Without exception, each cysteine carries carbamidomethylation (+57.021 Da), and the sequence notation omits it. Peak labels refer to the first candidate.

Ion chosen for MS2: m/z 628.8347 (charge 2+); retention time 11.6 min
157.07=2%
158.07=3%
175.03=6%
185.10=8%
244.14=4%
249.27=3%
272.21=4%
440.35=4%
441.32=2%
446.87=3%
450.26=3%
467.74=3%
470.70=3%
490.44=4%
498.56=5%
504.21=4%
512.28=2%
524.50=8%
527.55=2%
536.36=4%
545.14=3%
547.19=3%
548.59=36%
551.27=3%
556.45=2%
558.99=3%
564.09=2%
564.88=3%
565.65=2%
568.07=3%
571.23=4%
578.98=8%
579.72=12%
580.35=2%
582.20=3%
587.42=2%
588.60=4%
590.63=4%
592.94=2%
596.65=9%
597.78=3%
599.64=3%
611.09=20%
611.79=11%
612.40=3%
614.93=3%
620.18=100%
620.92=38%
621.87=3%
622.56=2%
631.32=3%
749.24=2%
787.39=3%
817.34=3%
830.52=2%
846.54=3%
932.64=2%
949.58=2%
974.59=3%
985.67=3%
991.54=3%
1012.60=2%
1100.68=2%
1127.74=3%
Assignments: y1-H2O at 157.07, y1-NH3 at 158.07, y1 at 175.03, b2-NH3 at 249.27, y2 at 272.21, y4 at 440.35, b5-NH3 at 450.26, b6-NH3 at 547.19, y5 at 596.65, y5 iso1 at 597.78, precursor-H2O^2+ at 620.18, b8 at 817.34, y8-NH3 at 830.52, y10-NH3 at 974.59, b10 at 985.67, y10 at 991.54
ID: QHGSGPPRPAPR (confidence 99%)
Elemental formula: C53H85N21O15
Monoisotopic mass: 1255.6534 Da
Cleavages seen: 5 of 11
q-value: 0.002
Protein: Rhoptry neck protein RON5 (RON5, S8ERS3)
Taxon: Toxoplasma gondii
Residues the ladder does not order: Q1-H2, G3-P7, P9-A10

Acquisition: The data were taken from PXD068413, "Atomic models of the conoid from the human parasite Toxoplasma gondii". The sample under study is from Toxoplasma gondii. The enzyme used for digestion was trypsin. Source instrument: Orbitrap Eclipse. Fragments were measured at unit resolution, so match them within 0.5 m/z.